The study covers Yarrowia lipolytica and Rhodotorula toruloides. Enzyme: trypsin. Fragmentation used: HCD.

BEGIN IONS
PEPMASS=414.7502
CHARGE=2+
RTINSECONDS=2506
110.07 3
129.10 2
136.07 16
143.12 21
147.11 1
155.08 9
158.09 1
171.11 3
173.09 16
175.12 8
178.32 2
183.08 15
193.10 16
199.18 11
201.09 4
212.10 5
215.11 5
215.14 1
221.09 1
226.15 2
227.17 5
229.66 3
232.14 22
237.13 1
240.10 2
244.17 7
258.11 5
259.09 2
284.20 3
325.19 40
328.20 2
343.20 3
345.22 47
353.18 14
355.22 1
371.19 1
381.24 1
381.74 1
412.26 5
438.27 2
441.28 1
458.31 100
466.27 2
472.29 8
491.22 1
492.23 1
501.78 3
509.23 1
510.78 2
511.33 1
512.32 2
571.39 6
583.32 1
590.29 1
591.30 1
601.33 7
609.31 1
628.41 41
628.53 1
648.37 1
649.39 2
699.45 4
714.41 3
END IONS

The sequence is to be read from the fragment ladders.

The precursor is at m/z 414.7502, its charge is 2+, and its neutral mass is 827.486 Da.

y-ion series, C-terminus onward, starting at 19.018 (water plus a proton):
y1 175.12: +156.10 = R
y2 232.14: +57.02 = G
y3 345.22: +113.08 = L/I
y4 458.31: +113.09 = L/I
y5 571.39: +113.08 = L/I
y6 628.41: +57.02 = G
y7 699.45: +71.04 = A
Last y ion to whole peptide (MH+): 129.04 = E

b series read N-terminus first; origin at a proton (1.007):
b2 201.09: +200.08 = a gap that fits A + E (order open)
b3 258.11: +57.02 = G
b4 371.19: +113.08 = L/I

The peptide comes out as EAGIIIGR, calculated mass 827.487 Da. The masses do not tell L from I, so that choice is not read from the ladders.

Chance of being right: 0.99
Assignments: 458.31 = y4; 345.22 = y3; 628.41 = y6; 232.14 = y2; 143.12 = internal-GI-CO; 173.09 = a2; 183.08 = b2-H2O; 353.18 = b4-H2O; 199.18 = internal-II-CO; 175.12 = y1; 571.39 = y5; 258.11 = b3; 215.11 = y2-NH3; 227.17 = internal-II; 201.09 = b2; 699.45 = y7; 343.20 = a4; 229.66 = y4++; 284.20 = internal-GII; 171.11 = internal-GI; 466.27 = b5-H2O; 328.20 = y3-NH3; 240.10 = b3-H2O; 158.09 = y1-NH3; 371.19 = b4; 441.28 = y4-NH3